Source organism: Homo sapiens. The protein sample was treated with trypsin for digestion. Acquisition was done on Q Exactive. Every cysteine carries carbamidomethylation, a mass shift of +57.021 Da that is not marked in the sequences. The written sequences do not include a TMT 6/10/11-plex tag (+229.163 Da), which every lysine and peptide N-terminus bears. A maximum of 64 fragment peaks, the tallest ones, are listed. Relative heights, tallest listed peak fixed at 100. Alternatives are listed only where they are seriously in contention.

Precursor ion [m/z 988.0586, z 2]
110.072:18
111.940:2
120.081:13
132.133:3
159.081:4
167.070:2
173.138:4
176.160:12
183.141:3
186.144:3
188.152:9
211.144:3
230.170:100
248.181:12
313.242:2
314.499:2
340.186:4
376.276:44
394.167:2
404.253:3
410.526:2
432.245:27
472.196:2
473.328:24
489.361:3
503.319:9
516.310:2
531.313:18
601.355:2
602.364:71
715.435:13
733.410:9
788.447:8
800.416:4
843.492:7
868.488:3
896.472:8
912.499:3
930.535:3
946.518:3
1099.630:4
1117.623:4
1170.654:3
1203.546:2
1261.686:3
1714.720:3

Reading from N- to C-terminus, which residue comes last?
Lysine (K)

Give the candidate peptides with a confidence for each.
W(ox)VAIQSVSAWPEK
Est. probability: 90%

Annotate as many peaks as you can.
376.276 (y(1)) | 602.364 (y(3)) | 788.447 (y(4)) | 946.518 (y(6)) | 432.245 (b(1)) | 531.313 (b(2)) | 715.435 (b(4)) | 843.492 (b(5)) | 404.253 (a(1)) | 503.319 (a(2)) | 230.170 (whole tag)

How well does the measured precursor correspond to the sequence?
m/z calculated: 988.0563. Resulting error: +2.3 ppm.

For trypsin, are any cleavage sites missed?
None were missed.

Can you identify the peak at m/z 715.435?
That peak, m/z 715.435, is b(4): the first 4 residues (WVAI), charge 1+.

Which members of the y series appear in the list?
y1, y3, y4 and y6.